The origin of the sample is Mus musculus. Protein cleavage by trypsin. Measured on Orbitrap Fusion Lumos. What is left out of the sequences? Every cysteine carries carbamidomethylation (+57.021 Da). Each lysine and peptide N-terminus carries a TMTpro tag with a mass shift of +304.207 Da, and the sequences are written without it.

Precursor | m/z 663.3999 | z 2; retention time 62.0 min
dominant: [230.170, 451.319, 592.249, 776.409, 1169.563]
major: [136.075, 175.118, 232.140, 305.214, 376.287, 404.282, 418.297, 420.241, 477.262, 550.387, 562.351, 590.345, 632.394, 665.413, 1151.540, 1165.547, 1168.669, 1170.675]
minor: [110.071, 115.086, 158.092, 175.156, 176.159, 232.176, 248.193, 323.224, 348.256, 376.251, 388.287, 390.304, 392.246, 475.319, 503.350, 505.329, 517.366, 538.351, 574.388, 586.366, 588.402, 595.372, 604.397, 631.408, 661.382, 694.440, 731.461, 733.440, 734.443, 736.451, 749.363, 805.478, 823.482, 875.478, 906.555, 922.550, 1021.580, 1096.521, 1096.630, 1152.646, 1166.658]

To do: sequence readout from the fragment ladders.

The precursor has m/z 663.3999 and charge 2+, which gives a neutral mass of 1324.785 Da.

Series: y; read from: C-terminus; start: water plus a proton (19.018):
y1 451.319: +432.301 = K(+304.21)
y2 550.387: +99.068 = V
y3 665.413: +115.026 = D
y4 736.451: +71.038 = A
y6 906.555: +170.104 = a gap, perhaps A + V, or G + L/I
Subtracting the last y ion from MH+: 419.24 = D with the terminal +304.21

b-ion ladder, read starting at the N-terminus, from a single proton (1.007):
b1 420.241: +419.234 = D with the terminal +304.21
b2 477.262: +57.021 = G
b3 590.345: +113.083 = L/I
b4 661.382: +71.037 = A
b5 776.409: +115.027 = D
b6 875.478: +99.069 = V
From: last b ion; to: whole peptide (MH+ - H2O); difference: 432.30 = K(+304.21)

The match is the peptide DGIADVK. Its calculated mass is 1324.785 Da. Caveat: nothing in these steps tells L from I.

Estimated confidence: very high
Peaks accounted for: 305.21 = tag ion; 392.25 = a1; 420.24 = b1; 451.32 = y1; 477.26 = b2; 550.39 = y2; 562.35 = a3; 590.35 = b3; 661.38 = b4; 665.41 = y3; 736.45 = y4; 776.41 = b5; 875.48 = b6; 906.56 = y6